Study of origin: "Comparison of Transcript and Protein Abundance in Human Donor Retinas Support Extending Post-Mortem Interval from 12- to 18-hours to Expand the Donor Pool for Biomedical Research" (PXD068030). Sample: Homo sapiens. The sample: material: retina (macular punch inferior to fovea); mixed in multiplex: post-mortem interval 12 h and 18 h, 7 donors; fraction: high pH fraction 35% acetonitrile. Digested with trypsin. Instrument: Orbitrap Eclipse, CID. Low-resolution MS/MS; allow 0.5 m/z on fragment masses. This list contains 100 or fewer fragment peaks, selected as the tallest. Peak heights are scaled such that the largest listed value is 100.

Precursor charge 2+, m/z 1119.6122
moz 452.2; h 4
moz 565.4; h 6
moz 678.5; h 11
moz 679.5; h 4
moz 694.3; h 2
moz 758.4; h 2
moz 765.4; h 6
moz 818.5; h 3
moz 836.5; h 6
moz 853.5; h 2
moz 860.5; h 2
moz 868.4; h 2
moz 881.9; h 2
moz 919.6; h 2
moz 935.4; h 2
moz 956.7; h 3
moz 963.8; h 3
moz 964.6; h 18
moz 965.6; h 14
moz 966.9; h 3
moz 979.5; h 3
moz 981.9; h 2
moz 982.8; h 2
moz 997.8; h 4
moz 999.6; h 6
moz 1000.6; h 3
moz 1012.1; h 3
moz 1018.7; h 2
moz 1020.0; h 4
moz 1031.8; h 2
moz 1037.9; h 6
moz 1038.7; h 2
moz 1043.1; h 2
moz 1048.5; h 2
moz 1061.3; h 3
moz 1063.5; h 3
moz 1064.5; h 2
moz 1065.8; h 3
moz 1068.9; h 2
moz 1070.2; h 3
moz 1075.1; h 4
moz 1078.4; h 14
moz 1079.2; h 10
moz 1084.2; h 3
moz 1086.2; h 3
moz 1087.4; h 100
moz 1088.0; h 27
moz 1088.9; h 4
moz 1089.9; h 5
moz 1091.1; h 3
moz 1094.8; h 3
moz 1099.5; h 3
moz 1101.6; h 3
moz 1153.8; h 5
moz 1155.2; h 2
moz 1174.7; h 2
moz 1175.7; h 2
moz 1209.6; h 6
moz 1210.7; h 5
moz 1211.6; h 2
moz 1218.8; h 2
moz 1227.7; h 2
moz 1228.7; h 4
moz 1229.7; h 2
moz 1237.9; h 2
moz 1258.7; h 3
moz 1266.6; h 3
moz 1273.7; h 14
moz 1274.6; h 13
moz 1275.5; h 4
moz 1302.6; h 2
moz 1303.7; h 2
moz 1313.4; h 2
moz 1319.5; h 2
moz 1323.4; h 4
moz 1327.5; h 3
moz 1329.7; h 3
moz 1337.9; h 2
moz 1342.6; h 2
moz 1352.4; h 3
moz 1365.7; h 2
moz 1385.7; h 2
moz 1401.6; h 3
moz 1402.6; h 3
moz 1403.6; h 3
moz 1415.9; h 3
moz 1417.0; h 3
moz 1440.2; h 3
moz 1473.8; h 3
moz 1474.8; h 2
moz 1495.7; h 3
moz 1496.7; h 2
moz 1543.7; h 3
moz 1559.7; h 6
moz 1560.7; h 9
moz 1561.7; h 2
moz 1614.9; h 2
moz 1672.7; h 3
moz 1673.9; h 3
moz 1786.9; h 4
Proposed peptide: (+304.21)-FLLSAQPLQLQAWM(+15.99)DR at M+1
Reliability: 98%
Theoretical neutral mass: 2236.1999 Da; Cleavages seen: 11 of 15; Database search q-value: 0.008; Source protein: Arrestin-C (ARR3, P36575); Protein positions: 187-202
Matched peaks: y5 at 694.3; y7 at 935.4; y8 at 1063.5; y10 at 1273.7; y11 at 1401.6; y13 at 1559.7; b1 at 452.2; b2 at 565.4; b3 at 678.5; b4 at 765.4; b5 at 836.5; b6 at 964.6; b8 at 1174.7; b10 at 1415.9; b12 at 1614.9; b5-H2O at 818.5; b3 13C at 679.5; b6 13C at 965.6; y8 13C at 1064.5; y10 13C at 1274.6; y11 13C at 1402.6; b10 13C at 1417.0